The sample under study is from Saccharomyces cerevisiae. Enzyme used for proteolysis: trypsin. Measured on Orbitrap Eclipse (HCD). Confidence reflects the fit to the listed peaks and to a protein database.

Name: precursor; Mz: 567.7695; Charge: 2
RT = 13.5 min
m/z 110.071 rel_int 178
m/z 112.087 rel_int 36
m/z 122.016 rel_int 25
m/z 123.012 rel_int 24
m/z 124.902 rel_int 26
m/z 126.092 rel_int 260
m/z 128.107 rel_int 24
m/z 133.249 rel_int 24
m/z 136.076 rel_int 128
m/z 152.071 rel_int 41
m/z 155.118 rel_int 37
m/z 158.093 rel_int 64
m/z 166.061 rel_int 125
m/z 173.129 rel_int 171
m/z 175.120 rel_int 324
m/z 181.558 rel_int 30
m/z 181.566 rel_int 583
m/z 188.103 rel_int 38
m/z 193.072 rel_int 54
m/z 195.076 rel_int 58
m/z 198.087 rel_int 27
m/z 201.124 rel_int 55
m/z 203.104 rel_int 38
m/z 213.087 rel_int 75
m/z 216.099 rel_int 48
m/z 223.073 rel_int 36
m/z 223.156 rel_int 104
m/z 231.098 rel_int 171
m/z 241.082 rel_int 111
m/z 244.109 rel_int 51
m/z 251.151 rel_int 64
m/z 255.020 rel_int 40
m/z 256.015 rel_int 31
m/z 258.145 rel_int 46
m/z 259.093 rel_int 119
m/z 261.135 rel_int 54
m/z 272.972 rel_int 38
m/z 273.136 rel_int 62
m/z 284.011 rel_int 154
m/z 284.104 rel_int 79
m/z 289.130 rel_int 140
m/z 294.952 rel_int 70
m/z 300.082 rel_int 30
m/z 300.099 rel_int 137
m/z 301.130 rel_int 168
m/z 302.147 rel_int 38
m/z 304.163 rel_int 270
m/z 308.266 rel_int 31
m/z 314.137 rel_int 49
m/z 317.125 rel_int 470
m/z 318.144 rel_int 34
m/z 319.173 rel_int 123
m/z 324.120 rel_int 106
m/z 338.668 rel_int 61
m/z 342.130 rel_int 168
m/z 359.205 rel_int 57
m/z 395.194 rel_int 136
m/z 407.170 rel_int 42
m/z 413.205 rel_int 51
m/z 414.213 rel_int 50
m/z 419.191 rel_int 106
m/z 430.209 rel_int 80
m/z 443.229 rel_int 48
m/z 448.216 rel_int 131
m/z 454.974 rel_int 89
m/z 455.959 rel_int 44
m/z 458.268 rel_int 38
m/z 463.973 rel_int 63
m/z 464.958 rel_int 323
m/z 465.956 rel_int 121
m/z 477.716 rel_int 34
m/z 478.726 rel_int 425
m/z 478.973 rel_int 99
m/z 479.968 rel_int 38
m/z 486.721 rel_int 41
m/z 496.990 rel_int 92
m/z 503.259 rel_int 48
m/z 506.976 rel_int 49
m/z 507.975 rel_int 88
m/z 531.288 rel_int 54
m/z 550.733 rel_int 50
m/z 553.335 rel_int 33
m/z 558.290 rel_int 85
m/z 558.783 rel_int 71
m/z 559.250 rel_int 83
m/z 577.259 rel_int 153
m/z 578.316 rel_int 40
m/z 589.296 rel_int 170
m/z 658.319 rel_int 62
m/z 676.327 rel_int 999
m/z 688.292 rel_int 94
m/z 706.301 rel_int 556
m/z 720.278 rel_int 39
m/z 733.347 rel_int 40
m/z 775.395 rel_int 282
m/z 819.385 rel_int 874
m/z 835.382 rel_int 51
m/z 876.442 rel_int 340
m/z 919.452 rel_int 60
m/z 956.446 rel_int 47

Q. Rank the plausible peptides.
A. EETVSK[Acetyl]DER
Confidence: 0.99

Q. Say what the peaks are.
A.
175.120  y1
304.163  y2
419.191  y3
589.296  y4
676.327  y5
338.668  y5^2+
775.395  y6
876.442  y7
259.093  b2
158.093  y1-NH3
658.319  y5-H2O
430.209  y7-NH3^2+
241.082  b2-H2O
342.130  b3-H2O
231.098  a2
559.250  precursor-NH3^2+
112.087  R-NH3 immonium
126.092  K(ac)-NH3 immonium

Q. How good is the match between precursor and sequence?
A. The expected m/z is 567.7673, making the error +3.9 ppm.

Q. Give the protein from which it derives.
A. Spindle pole body component 110 (SPC110, P32380), residues 427 to 435.